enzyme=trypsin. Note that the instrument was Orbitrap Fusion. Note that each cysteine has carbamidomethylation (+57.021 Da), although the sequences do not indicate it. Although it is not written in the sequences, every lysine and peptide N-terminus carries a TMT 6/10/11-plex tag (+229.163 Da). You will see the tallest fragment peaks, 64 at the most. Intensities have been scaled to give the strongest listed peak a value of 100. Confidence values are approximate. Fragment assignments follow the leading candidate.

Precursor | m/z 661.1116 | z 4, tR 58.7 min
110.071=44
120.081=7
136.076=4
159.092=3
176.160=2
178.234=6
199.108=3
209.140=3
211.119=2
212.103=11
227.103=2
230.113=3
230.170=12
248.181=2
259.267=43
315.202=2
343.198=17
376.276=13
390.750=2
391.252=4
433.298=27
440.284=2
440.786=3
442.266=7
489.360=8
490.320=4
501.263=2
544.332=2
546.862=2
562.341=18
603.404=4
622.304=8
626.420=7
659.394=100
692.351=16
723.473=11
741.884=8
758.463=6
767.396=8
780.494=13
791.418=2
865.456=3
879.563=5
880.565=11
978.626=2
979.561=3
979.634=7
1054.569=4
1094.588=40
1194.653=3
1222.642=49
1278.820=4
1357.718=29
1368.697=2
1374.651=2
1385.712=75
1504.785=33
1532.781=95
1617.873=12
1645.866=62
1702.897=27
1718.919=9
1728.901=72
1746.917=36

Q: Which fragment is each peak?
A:
ion	m/z
imm H	110.071
imm F	120.081
imm Y	136.076
internal PE-CO	199.108
internal PE	227.103
tag ion	230.170
y1	376.276
y2	433.298
y3-H2O	544.332
y3	562.341
b3	622.304
y4	659.394
y5	758.463
b4	979.561
b5	1094.588
a6	1194.653
b6	1222.642
a7	1357.718
b7-NH3	1368.697
b7	1385.712
a8	1504.785
b8	1532.781
a9	1617.873
b9	1645.866
a10	1718.919
b10-H2O	1728.901
b10	1746.917

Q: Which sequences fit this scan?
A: {"NYDKDQYFLTHVPEGK": "99%"}